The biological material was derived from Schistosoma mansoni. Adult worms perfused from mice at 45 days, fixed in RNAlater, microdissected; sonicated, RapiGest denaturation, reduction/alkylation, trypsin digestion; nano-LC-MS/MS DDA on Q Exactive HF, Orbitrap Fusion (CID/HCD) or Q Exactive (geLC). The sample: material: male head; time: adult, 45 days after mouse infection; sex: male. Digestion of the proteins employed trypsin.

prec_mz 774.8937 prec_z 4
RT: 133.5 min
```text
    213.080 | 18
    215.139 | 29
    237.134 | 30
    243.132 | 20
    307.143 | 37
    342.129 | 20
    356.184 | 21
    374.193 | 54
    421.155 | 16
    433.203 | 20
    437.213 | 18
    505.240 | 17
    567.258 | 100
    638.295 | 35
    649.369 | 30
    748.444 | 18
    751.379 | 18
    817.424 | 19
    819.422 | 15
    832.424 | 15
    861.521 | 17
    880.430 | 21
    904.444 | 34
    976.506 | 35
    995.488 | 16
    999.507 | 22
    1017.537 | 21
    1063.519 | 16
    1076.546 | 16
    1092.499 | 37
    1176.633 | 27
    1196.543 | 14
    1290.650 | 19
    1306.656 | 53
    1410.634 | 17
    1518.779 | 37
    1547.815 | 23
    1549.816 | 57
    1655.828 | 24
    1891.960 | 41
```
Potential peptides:
- VHHPNLSVSSFHIHAIDIPDELAPYC[+57.0215]K (confidence 0.90)
Molecular formula: C140H210N38O40S
Calculated monoisotopic mass: 3095.5287 Da
Matched intensity: 44%
Bond coverage: 11 of 26
From protein: Fragile X related 1, frx1 (G4VBN1)
Protein's organism: Schistosoma mansoni
Observed mass: 3095.546 Da
Stretches of unproven order: V1-H2, P4-S9, S10-A15, I16-D17, P19-D20, P24-Y25, C26-K27
Labelled peaks: 307.143 (y2); 567.258 (y4); 638.295 (y5); 751.379 (y6); 880.430 (y7); 1092.499 (y9); 1063.519 (y18²⁺); 237.134 (b2); 374.193 (b3); 832.424 (b15²⁺); 1891.960 (b17); 356.184 (b3-H2O); 342.129 (int PDE); 421.155 (int PYC[+57.0215]); 437.213 (int HAID)